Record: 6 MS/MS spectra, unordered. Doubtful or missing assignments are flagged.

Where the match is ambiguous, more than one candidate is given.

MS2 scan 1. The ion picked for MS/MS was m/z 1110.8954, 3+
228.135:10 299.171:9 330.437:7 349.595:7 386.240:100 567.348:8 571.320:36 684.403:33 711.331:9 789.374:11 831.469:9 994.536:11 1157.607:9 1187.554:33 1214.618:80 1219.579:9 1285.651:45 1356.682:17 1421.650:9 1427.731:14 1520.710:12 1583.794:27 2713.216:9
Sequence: ATEPSTGGSNTALYAVGAVGVAAAGYYFLGGAPAAK [fairly high, 90%]
Explained intensity: 83%
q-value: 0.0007
Neutral mass: 3329.664 Da
Order not shown by the fragments: A1-L13, Y14-A15, G17-V21, G30-A32, P33-K36
Ion assignments: 228.135 int(AVG) | 299.171 int(AVGA) | 386.240 y4 | 571.320 y7 | 684.403 y8 | 831.469 y9 | 994.536 y10 | 1157.607 y11 | 1187.554 b13 | 1214.618 y12 | 1285.651 y13 | 1356.682 y14 | 1421.650 b15 | 1427.731 y15 | 1520.710 b16

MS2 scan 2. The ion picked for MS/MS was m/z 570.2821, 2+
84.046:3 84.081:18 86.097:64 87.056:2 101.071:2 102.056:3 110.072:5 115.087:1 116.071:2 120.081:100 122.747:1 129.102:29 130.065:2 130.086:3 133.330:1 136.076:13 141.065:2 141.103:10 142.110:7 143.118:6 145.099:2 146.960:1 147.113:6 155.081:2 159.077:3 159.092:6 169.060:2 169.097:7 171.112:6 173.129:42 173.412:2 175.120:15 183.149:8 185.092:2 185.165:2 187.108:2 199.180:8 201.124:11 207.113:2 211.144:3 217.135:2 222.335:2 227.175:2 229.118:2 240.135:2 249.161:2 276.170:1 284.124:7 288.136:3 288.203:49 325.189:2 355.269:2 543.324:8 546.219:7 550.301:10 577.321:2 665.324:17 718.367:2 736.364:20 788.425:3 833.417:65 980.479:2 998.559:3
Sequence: ASFPADFDLR as its M+1 isotope [high, 99%]
Explained intensity: 63%
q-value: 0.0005
Neutral mass: 1138.550 Da (M+1 peak)
Order not shown by the fragments: A1-S2, F7-D8
Ion assignments: 86.097 imm L/I | 120.081 imm F | 141.065 b2-18 | 141.103 int(PA-28) | 159.077 b2 | 169.097 int(PA) | 175.120 y1 | 201.124 int(DL-28) | 229.118 int(DL) | 284.124 int(PAD) | 288.136 b3-18 | 288.203 y2 | 546.219 int(PADFD) | 550.301 y4 | 665.324 y5 | 736.364 y6 | 833.417 y7 | 980.479 y8

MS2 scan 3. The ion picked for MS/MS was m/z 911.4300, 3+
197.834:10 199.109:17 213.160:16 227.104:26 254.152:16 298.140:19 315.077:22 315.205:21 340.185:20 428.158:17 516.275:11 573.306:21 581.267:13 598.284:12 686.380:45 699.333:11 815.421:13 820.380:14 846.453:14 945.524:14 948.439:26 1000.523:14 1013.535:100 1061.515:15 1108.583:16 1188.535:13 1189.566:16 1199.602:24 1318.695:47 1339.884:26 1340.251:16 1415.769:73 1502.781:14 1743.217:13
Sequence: EGVKNYEQLFC[Carbamidomethyl]YWTPEIGSNPAK as its M+2 isotope [fairly high, 90%]
Explained intensity: 41%
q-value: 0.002
Neutral mass: 2731.268 Da (M+2 peak)
Order not shown by the fragments: E1-E7, F10-Y12, T14-P15, I17-G18, S19-N20, P21-K23
Ion assignments: 199.109 b4-17(2+) | 315.205 y3 | 340.185 int(PEI) | 516.275 y5 | 598.284 int(PEIGSN) | 686.380 y7 | 815.421 y8 | 820.380 b7 | 948.439 b8 | 1013.535 y10 | 1061.515 b9 | 1199.602 y11

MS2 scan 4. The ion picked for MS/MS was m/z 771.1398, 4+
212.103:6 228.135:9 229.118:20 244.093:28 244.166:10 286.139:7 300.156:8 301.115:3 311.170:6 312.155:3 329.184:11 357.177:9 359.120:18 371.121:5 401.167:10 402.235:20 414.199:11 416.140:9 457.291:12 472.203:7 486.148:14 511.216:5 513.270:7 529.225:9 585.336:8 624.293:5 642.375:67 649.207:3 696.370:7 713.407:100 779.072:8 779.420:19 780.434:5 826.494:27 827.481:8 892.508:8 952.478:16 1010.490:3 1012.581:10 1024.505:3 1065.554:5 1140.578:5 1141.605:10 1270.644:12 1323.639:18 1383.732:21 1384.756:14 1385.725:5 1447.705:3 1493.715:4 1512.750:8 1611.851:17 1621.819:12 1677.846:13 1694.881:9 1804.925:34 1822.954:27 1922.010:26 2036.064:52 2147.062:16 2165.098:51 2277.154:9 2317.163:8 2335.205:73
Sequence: GDIDAGIGLENVQM[Carbamidomethyl]VELEEWLAGQGRPK [low, 45%]; alternatively GDIDAGIGLE[Carbamidomethyl]NVQMVELEEWLAGQGRPK [very low, 25%]
Neutral mass: 3080.530 Da
Ion assignments for the first candidate: 228.135 int(GIG) | 244.093 int(DAG) | 244.166 y2 | 286.139 b3 | 300.156 int(IDA) | 357.177 int(LEN) | 401.167 b4 | 414.199 int(GLEN) | 457.291 y4 | 472.203 b5 | 511.216 b6-18 | 529.225 b6 | 585.336 y5 | 624.293 b7-18 | 642.375 y6 | 696.370 y7-17 | 713.407 y7 | 826.494 y8 | 1012.581 y9 | 1141.605 y10 | 1270.644 y11 | 1383.732 y12 | 1512.750 y27(2+) | 1611.851 y14

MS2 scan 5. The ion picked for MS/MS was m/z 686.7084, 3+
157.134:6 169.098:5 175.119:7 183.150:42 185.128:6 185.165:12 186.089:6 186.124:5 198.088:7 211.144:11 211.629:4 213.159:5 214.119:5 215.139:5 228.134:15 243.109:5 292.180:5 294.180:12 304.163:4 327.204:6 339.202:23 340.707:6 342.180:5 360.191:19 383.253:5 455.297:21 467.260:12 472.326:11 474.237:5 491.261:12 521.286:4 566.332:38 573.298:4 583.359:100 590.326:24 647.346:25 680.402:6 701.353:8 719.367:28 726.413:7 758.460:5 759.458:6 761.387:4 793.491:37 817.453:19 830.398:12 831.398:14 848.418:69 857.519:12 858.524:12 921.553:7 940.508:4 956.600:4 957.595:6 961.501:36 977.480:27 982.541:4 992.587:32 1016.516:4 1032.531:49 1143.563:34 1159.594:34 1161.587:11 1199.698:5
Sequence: KLNVQPIQAIEEVNM[Carbamidomethyl]FK [low, 40%]; alternatively KLNVQPIQAIE[Carbamidomethyl]EVNMFK [very low, 15%]; alternatively KLNVQPIQAIEE[Carbamidomethyl]VNMFK [very low, 15%]
Neutral mass: 2057.103 Da
Ion assignments for the first candidate: 292.180 b5(2+) | 294.180 y2 | 327.204 int(LNV) | 339.202 b3-17 | 340.707 b6(2+) | 455.297 b4 | 467.260 int(QPIQ) | 566.332 b5-17 | 583.359 b5 | 680.402 b6 | 793.491 b7 | 921.553 b8 | 992.587 b9

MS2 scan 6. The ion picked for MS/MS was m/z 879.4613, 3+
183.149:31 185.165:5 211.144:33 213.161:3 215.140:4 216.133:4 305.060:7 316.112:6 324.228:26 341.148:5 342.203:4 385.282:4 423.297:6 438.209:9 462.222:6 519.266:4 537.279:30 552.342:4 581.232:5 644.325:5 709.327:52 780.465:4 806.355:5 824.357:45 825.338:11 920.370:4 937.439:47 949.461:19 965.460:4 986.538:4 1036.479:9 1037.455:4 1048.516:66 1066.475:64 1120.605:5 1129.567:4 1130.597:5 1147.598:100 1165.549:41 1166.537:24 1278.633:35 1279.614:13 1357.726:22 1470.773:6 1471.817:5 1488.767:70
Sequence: no peptide assigned
Neutral mass: 2635.362 Da

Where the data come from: Species: Verticillium dahliae JR2. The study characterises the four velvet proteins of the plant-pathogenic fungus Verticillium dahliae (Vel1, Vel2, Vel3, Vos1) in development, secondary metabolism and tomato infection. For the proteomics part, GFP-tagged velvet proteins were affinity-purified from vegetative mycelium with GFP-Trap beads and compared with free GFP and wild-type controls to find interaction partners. Mycelium grown 72 h in potato dextrose medium; lysate GFP-Trap pull-down, glycine elution, chloroform-methanol precipitation, RapiGest, trypsin digestion, StageTip cleanup; nanoLC on PepMap C18 50 cm column, Q Exactive HF, HCD, label-free quantification. Enzyme: trypsin. Mass spectrometer used: Q Exactive HF. Fragment peaks have been charge-reduced to 1+ wherever their charge could be determined.